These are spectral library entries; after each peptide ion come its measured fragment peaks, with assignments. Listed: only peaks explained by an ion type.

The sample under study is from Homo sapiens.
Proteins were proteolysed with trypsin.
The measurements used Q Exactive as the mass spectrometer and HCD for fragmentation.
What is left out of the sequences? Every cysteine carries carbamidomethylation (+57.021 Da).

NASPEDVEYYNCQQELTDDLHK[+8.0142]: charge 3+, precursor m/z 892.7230
101.071	11	immonium Q
102.055	13	immonium E
110.072	30	immonium H
133.043	8	immonium C(cam)
136.075	50	immonium Y
137.116	15	y1-H2O
141.066	15	internal AS-H2O
155.126	11	y1
157.097	7	internal SP-CO
158.092	55	a2
159.077	6	internal AS
169.061	34	b2-NH3
185.092	7	internal SP
186.087	100	b2
199.108	8	internal PE-CO
227.102	15	internal PE
251.149	9	internal LH
256.091	11	b3-NH3
273.117	17	b3
274.176	9	y2-H2O
278.115	6	internal YN
289.096	8	internal CQ
292.185	22	y2
342.129	43	internal PED
344.144	8	internal EDV
405.268	10	y3
429.162	11	internal SPED
441.198	17	internal PEDV
520.298	11	y4
570.238	18	internal PEDVE
635.324	13	y5
733.297	13	internal PEDVEY
736.369	25	y6
849.455	17	y7
978.495	17	y8
1089.518	9	y9-NH3
1106.558	7	y9
1202.530	7	y19++
1217.592	8	y10-NH3
1508.672	7	y12
Assignment confidence: confident

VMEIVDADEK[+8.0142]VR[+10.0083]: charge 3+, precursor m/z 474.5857
102.055	12	immonium E
104.053	36	immonium M
185.127	43	y1
203.121	100	a2
231.115	20	b2
266.173	9	y4-H2O++
284.194	12	y2
360.157	7	b3
368.206	12	y6++
374.172	10	internal MEI
420.303	19	y3
425.721	15	y7++
549.345	42	y4
664.371	26	y5
735.407	49	y6
832.416	8	y7-H2O
850.434	92	y7
949.502	62	y8
1062.590	11	y9
Assignment confidence: confident

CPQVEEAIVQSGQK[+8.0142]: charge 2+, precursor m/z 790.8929
101.071	51	immonium Q
133.042	26	a1
137.116	43	y1-H2O
155.126	18	y1
200.138	19	internal QV-CO
226.118	56	internal PQ
228.134	19	internal QV
229.117	9	internal VE
230.095	18	a2
240.079	19	b2-H2O
258.089	32	b2
266.158	11	y2-NH3
325.186	22	internal PQV
330.129	13	internal EEA
340.205	27	y3
368.137	6	b3-H2O
369.120	38	b3-NH3
386.147	100	b3
427.238	49	y4
454.230	6	internal PQVE
457.220	20	a4
468.188	11	b4-NH3
485.216	30	b4
537.284	11	y5-H2O
538.269	21	y5-NH3
555.295	39	y5
614.258	12	b5
653.346	12	y12-H2O++
654.367	43	y6
702.373	6	y13-NH3++
710.880	14	y13++
767.454	23	y7
838.484	28	y8
967.526	32	y9
1078.552	10	y10-H2O
1096.566	56	y10
1195.648	28	y11
Assignment confidence: confident